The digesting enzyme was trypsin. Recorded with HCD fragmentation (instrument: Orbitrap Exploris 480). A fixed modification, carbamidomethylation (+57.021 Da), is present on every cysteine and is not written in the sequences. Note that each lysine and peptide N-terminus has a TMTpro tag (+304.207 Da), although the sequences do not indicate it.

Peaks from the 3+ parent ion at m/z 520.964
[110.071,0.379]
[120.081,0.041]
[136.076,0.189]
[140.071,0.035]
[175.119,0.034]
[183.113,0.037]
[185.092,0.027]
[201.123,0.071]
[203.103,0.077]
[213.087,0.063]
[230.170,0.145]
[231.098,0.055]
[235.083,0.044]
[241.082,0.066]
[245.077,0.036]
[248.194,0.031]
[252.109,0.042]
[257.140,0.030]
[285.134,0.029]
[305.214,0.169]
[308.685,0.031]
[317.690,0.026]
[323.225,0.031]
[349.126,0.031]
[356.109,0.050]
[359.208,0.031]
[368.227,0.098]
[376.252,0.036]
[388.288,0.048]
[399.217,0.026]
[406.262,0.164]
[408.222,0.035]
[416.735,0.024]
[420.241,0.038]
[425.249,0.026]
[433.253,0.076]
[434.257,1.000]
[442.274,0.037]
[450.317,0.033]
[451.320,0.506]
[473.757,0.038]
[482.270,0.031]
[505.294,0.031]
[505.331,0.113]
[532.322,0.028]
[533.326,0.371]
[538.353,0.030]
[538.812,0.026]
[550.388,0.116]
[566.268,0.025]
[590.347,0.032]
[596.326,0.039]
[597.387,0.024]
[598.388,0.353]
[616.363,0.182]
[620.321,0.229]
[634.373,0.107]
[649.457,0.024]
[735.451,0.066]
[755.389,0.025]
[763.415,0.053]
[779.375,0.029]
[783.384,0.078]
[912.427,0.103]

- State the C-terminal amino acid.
  K = lysine.

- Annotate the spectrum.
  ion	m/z
imm Y	136.08
cleaved tag	305.21
b1+	376.25
y1+	451.32
b2+	505.29
y2+	550.39
b3+	620.32
y3+	649.46
a4+	755.39
b4+	783.38
b5+	912.43

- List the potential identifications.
  1. AEDYEVVK - 99%

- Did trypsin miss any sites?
  No missed sites.

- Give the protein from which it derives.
  Rho-associated protein kinase 1 (ROCK1, Q13464), residues 73 to 80.